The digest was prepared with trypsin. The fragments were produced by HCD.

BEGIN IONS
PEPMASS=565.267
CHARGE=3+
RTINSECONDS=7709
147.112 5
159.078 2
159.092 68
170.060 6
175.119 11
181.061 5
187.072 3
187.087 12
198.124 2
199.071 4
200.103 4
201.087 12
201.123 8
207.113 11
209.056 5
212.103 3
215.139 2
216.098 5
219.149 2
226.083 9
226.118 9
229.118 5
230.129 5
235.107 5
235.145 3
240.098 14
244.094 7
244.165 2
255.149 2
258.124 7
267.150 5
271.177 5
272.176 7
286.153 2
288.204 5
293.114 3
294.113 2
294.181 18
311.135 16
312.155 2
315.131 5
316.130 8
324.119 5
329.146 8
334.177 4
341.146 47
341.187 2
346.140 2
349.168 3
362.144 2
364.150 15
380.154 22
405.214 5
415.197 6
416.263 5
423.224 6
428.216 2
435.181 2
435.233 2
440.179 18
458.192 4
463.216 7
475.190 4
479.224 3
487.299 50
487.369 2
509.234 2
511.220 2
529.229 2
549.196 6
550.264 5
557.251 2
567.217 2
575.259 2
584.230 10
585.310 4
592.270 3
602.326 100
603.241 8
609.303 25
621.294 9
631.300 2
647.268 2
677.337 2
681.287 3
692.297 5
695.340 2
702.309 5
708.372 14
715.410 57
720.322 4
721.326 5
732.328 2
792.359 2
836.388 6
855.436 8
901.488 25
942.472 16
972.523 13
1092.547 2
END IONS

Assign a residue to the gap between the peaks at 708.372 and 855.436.
A gap of 147.064 fits phenylalanine (F), residue mass 147.068.

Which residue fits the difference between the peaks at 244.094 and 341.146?
The step is 97.052; proline (P) has residue mass 97.053 and matches it.

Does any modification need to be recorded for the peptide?
No modification to report.

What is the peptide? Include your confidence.
ENPQDPASFVWEFK (99%)

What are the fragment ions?
147.112 = y1, 294.181 = y2, 423.224 = y3, 609.303 = y4, 708.372 = y5, 855.436 = y6, 942.472 = y7, 244.094 = b2, 341.146 = b3, 584.230 = b5, 681.287 = b6, 405.214 = y3-H2O, 592.270 = y4-NH3, 1092.547 = y9-H2O, 226.083 = b2-H2O, 324.119 = b3-NH3, 216.098 = a2, 334.177 = int SFV, 415.197 = int VWE, 509.234 = int PQDPA, 159.092 = immonium W
Looks chimeric with: EQAEYVAWLDAQLR [z=3] - 175.119 = y1, 288.204 = y2, 329.146 = b3, 416.263 = y3, 487.299 = y4, 602.326 = y5, 715.410 = y6, 720.322 = b6, 901.488 = y7, 972.523 = y8